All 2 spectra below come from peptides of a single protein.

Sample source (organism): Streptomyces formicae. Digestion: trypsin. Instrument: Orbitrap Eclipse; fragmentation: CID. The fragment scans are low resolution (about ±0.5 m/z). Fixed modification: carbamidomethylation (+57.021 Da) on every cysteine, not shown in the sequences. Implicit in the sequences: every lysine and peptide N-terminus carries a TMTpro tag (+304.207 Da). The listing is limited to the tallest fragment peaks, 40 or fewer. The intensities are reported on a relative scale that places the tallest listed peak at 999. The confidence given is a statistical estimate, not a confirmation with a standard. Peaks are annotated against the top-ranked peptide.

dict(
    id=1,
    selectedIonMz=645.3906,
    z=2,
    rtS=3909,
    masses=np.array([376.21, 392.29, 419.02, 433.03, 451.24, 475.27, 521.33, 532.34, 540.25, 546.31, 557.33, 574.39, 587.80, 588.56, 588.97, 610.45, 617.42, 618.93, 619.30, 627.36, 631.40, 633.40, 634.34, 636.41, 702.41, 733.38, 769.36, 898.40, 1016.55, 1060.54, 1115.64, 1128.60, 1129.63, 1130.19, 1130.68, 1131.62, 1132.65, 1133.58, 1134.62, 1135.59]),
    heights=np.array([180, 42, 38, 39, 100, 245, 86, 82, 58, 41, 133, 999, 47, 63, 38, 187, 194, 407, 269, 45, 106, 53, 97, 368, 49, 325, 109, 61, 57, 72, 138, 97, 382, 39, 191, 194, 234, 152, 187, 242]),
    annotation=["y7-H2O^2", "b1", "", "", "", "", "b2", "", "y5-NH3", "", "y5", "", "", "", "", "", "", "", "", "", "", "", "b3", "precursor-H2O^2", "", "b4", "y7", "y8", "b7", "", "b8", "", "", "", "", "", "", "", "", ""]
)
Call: SELVPSVVR (0.99)

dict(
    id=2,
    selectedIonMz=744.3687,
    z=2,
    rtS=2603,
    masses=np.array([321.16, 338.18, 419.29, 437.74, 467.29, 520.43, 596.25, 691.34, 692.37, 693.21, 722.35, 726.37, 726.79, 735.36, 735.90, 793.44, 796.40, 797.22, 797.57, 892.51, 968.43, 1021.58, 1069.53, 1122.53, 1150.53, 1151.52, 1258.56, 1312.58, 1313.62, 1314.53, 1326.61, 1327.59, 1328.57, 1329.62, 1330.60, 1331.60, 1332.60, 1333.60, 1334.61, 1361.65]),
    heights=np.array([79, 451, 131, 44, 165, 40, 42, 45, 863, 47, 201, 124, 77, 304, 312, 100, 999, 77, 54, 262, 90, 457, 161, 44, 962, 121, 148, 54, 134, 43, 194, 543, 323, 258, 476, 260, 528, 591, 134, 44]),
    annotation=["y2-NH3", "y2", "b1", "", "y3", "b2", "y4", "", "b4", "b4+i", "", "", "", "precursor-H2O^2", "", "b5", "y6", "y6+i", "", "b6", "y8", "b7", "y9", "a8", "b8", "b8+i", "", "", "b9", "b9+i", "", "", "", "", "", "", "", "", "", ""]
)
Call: NTGDTVEEYR (0.99)

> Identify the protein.
Putative hydrolytic protein (KY5_5465, A0A291QGA4).

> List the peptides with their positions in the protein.
NTGDTVEEYR (26-35), SELVPSVVR (112-120).

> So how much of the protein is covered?
Covered: 19 of 458 residues = 4%.